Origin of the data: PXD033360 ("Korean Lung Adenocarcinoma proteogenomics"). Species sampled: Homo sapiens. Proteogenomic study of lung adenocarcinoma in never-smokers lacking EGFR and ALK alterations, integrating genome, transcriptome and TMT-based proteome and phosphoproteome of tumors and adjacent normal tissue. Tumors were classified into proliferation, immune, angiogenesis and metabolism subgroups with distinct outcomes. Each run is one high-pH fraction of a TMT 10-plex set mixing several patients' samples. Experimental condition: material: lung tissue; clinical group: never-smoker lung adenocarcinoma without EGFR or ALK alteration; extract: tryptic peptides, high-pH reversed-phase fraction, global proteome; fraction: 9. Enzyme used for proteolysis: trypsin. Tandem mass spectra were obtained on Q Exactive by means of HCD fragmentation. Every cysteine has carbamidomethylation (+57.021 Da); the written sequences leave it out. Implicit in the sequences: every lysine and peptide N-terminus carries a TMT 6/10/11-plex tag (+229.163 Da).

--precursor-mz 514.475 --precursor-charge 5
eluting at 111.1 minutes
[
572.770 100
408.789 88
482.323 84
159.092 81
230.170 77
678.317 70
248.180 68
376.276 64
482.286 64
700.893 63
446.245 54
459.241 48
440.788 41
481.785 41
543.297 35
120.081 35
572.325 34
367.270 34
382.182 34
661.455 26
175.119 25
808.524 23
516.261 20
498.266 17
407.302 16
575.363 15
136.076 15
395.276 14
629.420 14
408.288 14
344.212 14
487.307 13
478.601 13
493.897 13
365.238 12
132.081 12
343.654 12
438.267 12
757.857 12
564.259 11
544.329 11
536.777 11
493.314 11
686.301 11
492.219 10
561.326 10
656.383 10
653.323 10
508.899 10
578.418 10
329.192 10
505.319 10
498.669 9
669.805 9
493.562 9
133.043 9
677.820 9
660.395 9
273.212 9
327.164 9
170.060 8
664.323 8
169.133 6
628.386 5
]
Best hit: NDGHYRGDPNWFM(ox)KK
Estimated probability: 0.99
Runners-up: nothing close
Formula: C107[13C]12H177N28[15N]3O30S; Matched intensity: 46%; Protein match: Transgelin (TAGLN, Q01995); Position in protein: 141-155; Organism: Homo sapiens; Measured neutral mass: 2567.339 Da; Residues the ladder does not order: Y5-D8, P9-N10, W11-F12
What each peak is: {"y1": 376.28, "y2 2+": 367.27, "y3 2+": 440.79, "b1": 344.21, "b2": 459.24, "b3": 516.26, "b4": 653.32, "b4 2+": 327.16, "b8 2+": 572.77, "b8 3+": 382.18, "b10 2+": 678.32, "y3-CH4SO 2+": 408.79, "b8-NH3 2+": 564.26, "b10-NH3 2+": 669.81, "int YRGD": 492.22, "F immonium": 120.08, "Y immonium": 136.08, "W immonium": 159.09, "whole tag": 230.17}